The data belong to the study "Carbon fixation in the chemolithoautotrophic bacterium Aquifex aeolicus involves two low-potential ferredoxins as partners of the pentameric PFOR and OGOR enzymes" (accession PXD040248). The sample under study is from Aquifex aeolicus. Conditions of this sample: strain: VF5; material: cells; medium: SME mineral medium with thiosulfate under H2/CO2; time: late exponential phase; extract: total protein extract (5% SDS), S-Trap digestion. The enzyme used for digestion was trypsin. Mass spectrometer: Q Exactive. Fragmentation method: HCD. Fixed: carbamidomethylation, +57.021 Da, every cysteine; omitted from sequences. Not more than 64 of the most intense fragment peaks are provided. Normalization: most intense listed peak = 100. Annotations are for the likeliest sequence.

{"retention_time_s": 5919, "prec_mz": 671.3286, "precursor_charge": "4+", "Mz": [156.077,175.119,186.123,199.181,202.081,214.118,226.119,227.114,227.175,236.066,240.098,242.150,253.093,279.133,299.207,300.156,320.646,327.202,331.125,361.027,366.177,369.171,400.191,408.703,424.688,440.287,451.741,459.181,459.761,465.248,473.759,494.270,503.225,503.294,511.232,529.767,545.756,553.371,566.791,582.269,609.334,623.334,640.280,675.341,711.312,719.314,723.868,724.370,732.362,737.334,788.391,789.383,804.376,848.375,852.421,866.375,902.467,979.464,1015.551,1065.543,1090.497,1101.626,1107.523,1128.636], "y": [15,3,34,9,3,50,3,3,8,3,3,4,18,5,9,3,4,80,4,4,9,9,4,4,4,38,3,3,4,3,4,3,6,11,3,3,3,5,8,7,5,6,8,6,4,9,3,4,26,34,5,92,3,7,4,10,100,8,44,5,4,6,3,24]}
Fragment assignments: y1 156.077, y2 227.114, y4 503.225, y5 640.280, y5²⁺ 320.646, y6 737.334, y6²⁺ 369.171, y7 866.375, y8 979.464, y9 1107.523, y14²⁺ 804.376, b2 253.093, b3 366.177, b4 494.270, b8²⁺ 473.759, b10²⁺ 566.791, b11²⁺ 623.334, b13²⁺ 723.868, b14²⁺ 788.391, b15²⁺ 852.421, y7-H2O 848.375, y7-H2O²⁺ 424.688, y9-NH3 1090.497, y9-NH3²⁺ 545.756, b7-NH3²⁺ 408.703, b8-NH3²⁺ 465.248, b9-NH3²⁺ 529.767, internal LEG 300.156, internal SNE 331.125, internal SNEQ 459.181, internal EPHF 511.232, internal PHFEA 582.269, b13²⁺ M+1 724.370
ID: DHLKPQNLEGISNEQIEPHFEAH
Probability: 99%
Alternative assignments: none found
Elemental formula: C117H176N34O39 | Monoisotopic mass: 2681.2834 Da | Error: +0.7 ppm | Matched intensity: 26% | Bonds covered: 16 of 22 | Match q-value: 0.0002 | Protein match: Superoxide dismutase [Fe] (sodB, O67470) | Precursor neutral mass: 2681.285 Da | Termini: one end was not made by the enzyme | Order not fixed by the main ion series: D1-H2, P5-L8, S12-N13, F20-E21